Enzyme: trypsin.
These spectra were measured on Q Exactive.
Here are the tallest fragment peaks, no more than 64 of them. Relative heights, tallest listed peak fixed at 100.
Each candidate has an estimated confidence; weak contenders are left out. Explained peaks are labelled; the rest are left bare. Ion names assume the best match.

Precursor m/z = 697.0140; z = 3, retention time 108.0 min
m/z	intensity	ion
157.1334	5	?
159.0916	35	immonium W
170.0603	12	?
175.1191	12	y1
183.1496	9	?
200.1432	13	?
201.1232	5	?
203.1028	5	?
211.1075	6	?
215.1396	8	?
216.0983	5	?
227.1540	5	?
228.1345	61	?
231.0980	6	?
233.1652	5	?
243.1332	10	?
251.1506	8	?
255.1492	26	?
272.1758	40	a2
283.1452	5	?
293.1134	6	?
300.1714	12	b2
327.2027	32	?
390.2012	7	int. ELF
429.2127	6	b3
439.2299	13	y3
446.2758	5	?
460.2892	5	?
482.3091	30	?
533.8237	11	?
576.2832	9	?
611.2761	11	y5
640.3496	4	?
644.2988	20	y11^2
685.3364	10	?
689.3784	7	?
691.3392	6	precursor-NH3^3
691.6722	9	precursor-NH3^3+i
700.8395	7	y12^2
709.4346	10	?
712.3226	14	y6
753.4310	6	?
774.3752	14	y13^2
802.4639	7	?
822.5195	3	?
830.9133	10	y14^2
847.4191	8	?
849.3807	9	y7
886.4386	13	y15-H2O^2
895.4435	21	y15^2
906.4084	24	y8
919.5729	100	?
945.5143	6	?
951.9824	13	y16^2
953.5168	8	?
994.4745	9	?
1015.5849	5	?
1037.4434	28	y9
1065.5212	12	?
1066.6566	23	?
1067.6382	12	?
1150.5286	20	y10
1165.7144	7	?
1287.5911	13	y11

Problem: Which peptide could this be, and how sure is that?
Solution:
* WLELFIHLMGHTGDYTR (99%)
Likely co-fragmented peptide: LNVFPINIPPLR (2+), giving b2 228.1345, b3 327.2027, y4 482.3091, y6 709.4346, y7 822.5195, y8 919.5729, y10 1165.7144